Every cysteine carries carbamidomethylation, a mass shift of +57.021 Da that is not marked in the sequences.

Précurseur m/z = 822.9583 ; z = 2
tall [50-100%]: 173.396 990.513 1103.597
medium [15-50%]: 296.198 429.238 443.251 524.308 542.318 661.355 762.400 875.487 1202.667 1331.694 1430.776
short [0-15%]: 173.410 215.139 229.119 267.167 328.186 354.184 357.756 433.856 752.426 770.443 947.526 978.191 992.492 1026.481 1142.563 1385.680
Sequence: ITVQ[Deamidated]VLDITDSQAIK
Estimated probability: 0.99
Modifications: deamidation on Q4
Chemical formula: C72H125N17O26
Monoisotopic mass: 1643.8982 Da
Mass error: +2.4 ppm
Bond coverage: 8 of 14
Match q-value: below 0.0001
From protein: NADP-dependent 3-hydroxy acid dehydrogenase YdfG (ydfG, A0A0D8FRX9)
Position in protein: 49-63
Taxon: Ferrimicrobium acidiphilum
Observed mass: 1643.902 Da
Identified fragments:
b2	215.14
int VQ[Deamidated]	229.12
b3-H2O	296.20
int VQ[Deamidated]V	328.19
y8-H2O++	429.24
b4	443.25
b5-H2O	524.31
b5	542.32
y6	661.36
b7-H2O	752.43
y7	762.40
y8	875.49
y9	990.51
y10	1103.60
y11	1202.67
y12	1331.69
y13	1430.78

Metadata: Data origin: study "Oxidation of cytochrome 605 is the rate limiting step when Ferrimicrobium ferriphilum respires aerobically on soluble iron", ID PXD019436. The sample comes from Ferrimicrobium acidiphilum DSM 19497. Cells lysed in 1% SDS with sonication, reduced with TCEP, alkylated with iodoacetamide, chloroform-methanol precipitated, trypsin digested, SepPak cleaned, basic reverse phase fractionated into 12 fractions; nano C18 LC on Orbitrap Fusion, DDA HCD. Conditions of this sample: run type: fraction series; strain: DSM 19497; material: cells; fraction: basic reverse phase fraction 09. The proteins had been digested by trypsin. Instrument: Orbitrap Fusion, HCD.